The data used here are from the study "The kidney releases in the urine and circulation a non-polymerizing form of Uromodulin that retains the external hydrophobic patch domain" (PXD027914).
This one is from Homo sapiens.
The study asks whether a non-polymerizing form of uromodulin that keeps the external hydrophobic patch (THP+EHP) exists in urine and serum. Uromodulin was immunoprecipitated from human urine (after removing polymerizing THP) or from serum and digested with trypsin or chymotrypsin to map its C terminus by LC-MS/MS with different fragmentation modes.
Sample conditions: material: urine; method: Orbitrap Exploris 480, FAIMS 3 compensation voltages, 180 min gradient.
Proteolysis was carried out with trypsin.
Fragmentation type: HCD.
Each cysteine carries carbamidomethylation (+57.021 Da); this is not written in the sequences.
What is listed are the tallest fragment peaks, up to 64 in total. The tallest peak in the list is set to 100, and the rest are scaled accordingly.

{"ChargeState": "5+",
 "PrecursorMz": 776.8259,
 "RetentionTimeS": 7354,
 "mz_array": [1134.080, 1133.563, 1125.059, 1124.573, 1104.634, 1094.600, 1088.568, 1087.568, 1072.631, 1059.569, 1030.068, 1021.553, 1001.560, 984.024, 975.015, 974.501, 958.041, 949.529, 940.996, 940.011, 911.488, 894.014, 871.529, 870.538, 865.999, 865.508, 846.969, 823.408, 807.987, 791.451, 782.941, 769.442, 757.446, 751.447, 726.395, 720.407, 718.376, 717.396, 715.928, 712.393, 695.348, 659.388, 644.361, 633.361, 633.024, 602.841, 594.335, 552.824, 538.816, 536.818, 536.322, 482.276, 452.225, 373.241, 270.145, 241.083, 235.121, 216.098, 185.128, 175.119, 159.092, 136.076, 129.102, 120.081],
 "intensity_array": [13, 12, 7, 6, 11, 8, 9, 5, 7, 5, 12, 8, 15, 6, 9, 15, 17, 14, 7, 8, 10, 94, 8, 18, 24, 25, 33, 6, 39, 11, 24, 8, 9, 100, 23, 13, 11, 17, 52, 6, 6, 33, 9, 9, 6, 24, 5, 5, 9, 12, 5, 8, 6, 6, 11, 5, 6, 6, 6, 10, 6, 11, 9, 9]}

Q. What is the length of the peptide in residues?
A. 35 residues in total.

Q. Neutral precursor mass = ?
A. Computed: 3879.093 Da. Method: (m/z − 1.00728) × 5.

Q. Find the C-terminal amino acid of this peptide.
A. R, that is, arginine.

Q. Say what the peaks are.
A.
175.119  y1 +R
720.407  y6
482.276  y8++ +SR
538.816  y9++ +L
602.841  y10++ +Q
659.388  y11++ +L
715.928  y12++ +L
751.447  y13++ +A
807.987  y14++ +I
865.508  y15++ +D
894.014  y16++ +G
958.041  y17++ +Q
1001.560  y18++ +S
1030.068  y19++ +G
1094.600  y20++ +E
644.361  b6
757.446  b7 +I
870.538  b8 +I
1104.634  b10 +PH
552.824  b10++
726.395  b13++ +PSY
782.941  b14++ +L
846.969  b15++ +Q
911.488  b16++ +E
940.011  b17++ +G
1133.563  b21++
594.335  y10-NH3++
949.529  y17-NH3++
1021.553  y19-NH3++
270.145  b3-H2O
717.396  b13-H2O++
974.501  b18-H2O++
975.015  b18-NH3++
1124.573  b21-H2O++
1125.059  b21-NH3++
185.128  int. IA
216.098  int. SQ
235.121  int. PH
695.348  int. PHPSYL
120.081  immonium F
136.076  immonium Y

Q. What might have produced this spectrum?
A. VSTLKDIIPHPSYLQEGSQGDIALLQLSRPITFSR
Match confidence: high

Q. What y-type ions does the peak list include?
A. y1, y6, y8, y9, y10, y11, y12, y13, y14, y15, y16, y17, y18, y19 and y20.